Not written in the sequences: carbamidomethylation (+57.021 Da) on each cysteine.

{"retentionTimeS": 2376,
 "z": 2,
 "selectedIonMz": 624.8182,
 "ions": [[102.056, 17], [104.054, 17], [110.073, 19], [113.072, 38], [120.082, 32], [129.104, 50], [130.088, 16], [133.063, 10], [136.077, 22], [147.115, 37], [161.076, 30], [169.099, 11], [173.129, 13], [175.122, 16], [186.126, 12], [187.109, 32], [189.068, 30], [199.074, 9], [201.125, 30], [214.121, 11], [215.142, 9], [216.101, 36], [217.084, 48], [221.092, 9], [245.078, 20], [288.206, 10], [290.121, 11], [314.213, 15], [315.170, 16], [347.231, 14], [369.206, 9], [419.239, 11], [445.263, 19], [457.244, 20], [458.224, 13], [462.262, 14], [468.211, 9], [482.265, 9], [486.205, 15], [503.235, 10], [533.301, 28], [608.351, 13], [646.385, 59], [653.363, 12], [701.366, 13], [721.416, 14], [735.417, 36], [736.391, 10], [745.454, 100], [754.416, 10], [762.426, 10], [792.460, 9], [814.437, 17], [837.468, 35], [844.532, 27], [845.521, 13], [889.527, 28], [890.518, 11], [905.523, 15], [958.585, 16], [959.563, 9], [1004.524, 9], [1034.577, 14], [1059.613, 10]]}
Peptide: DEDPALFQSVK
How sure: 99%
Modifications: none; Monoisotopic mass: 1247.6034 Da; Error: +14.8 ppm; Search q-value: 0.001; Protein: Phosphatidylinositol transfer protein beta isoform (PITPNB, P48739); Species: Homo sapiens; Cleavage: one end was not made by the enzyme
What each peak is:
m/z 102.056: E immonium
m/z 120.082: F immonium
m/z 129.104: y1-H2O
m/z 130.088: y1-NH3
m/z 147.115: y1
m/z 217.084: a2
m/z 245.078: b2
m/z 445.263: y8++
m/z 608.351: y5
m/z 721.416: y6
m/z 792.460: y7
m/z 889.527: y8
m/z 1004.524: y9

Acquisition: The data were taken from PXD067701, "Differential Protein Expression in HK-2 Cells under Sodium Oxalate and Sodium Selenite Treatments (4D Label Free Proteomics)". The sample originates from Homo sapiens. Sample details: strain: HK-2; material: cells. enzyme=trypsin. Fragment spectra were generated by HCD and measured on Q Exactive.